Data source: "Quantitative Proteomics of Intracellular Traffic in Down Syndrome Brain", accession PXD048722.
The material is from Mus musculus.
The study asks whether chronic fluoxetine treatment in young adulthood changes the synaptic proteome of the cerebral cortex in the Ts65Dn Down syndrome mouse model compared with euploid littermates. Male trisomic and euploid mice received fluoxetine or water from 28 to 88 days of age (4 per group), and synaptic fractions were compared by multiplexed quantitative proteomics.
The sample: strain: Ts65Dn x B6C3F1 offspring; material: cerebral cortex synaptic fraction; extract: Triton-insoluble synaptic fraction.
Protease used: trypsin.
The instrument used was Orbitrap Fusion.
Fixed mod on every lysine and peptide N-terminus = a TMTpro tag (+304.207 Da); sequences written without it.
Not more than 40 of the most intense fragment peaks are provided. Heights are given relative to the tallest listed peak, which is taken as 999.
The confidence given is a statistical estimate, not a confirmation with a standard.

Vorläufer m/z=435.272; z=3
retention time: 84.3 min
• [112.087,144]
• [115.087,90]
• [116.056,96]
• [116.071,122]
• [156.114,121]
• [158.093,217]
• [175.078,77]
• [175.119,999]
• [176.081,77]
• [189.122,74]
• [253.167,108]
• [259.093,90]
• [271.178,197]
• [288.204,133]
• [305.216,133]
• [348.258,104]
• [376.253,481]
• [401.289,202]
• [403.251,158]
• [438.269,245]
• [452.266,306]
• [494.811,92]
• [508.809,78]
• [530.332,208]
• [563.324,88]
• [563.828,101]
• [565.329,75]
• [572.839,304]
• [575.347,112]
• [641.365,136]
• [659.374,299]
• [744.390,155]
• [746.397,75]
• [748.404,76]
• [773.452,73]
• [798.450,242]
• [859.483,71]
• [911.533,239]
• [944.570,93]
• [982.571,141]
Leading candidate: AIREELLR
How sure: 99%
Close rivals: none in contention
Modifications: only the fixed ones | Chemical formula: C51[13C]7H103N15[15N]2O16 | Calculated monoisotopic mass: 1302.7944 Da | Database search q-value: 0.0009 | Observed mass: 1302.794 Da
What each peak is: y1 (175.119) | y2 (288.204) | y3 (401.289) | y4 (530.332) | y5 (659.374) | b1 (376.253) | b5++ (452.266) | b6++ (508.809) | y1-NH3 (158.093) | y2-NH3 (271.178) | y5-H2O (641.365) | y6-NH3 (798.450) | y7-NH3 (911.533) | a1 (348.258) | internal EE (259.093) | imm(R-NH3) (112.087) | whole tag (305.216)